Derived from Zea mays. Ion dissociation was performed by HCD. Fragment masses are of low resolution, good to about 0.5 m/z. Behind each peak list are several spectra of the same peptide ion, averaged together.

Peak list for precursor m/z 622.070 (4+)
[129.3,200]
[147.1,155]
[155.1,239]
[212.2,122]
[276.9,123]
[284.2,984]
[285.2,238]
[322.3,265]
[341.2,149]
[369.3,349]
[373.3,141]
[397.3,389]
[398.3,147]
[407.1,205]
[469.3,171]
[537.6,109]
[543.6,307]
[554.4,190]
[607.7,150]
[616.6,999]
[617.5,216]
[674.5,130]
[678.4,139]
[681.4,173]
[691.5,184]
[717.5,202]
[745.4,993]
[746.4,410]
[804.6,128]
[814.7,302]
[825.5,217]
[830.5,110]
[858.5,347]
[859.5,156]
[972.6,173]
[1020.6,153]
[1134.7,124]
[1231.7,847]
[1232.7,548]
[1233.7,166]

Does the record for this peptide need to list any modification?
Yes, this peptide has oxidation on M5.

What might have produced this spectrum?
AIHFM[+15.9949]ELPGEIPNSELHFFIK
Match confidence: 99%

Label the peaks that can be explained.
147.1 = y1, 554.4 = y4, 691.5 = y5, 804.6 = y6, 1020.6 = y8, 1134.7 = y9, 1231.7 = y10, 616.6 = y10(2+), 814.7 = y14(2+), 543.6 = y14(3+), 322.3 = b3, 469.3 = b4, 745.4 = b6, 373.3 = b6(2+), 858.5 = b7, 674.5 = y5-NH3, 746.4 = b6 M+1, 859.5 = b7 M+1, 1232.7 = y10 M+1

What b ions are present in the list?
b3, b4, b6 and b7.

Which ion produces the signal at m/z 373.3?
m/z 373.3 is identified as b6(2+), representing the first 6 residues (AIHFME), charge 2+.